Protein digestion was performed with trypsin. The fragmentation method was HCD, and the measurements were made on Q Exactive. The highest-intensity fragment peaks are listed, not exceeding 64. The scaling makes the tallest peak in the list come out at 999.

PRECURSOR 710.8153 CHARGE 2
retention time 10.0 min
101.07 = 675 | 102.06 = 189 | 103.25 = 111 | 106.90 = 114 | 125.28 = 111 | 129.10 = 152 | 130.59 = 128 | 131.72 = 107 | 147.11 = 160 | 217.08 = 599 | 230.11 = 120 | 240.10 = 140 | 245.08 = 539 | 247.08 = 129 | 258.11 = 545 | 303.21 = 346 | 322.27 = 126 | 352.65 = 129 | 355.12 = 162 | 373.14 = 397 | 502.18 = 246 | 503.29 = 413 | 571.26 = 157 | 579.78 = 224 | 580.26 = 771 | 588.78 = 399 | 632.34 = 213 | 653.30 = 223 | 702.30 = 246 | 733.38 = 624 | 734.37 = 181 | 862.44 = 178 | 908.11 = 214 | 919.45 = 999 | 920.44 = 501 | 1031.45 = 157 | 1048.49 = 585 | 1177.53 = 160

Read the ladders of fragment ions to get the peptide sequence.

The precursor sits at m/z 710.8153 with charge 2+, so the neutral mass is 1419.616 Da.

The y ladder begins at 19.018 (water plus a proton) and is read from the C-terminus:
y1 147.11: +128.09 = K
y2 303.21: +156.10 = R
y4 503.29: +200.08 = a gap consistent with A + E
y5 632.34: +129.05 = E
y6 733.38: +101.04 = T
y7 862.44: +129.06 = E
y8 919.45: +57.01 = G
y9 1048.49: +129.04 = E
Spacing between the final y ion and MH+: 372.13 = an unassigned stretch

b ladder as read from the N-terminus, with a proton (1.007) as the base:
b2 245.08: +244.07 = a gap consistent with D + E, or M(+15.99) + P
b3 373.14: +128.06 = Q
b4 502.18: +129.04 = E

These singly charged ions give only part of the sequence: {244.07}QEGETE{200.08}RK.

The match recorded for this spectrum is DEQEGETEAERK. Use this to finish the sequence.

244.07: DE, 244.070 by calculation
200.08: AE, 200.080 by calculation
The peptide's calculated mass is 1419.611 Da.

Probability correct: 99%
What each peak is:
919.45 y8
580.26 y10-NH3 2+
101.07 imm Q
733.38 y6
217.08 a2
1048.49 y9
258.11 EQ internal
245.08 b2
503.29 y4
588.78 y10 2+
373.14 b3
303.21 y2
702.30 parent-NH3 2+
502.18 b4
579.78 y10-H2O 2+
653.30 y11 2+
632.34 y5
102.06 imm E
862.44 y7
355.12 b3-H2O
147.11 y1
1031.45 y9-NH3
129.10 y1-H2O
240.10 EQ-H2O internal
230.11 EQ-CO internal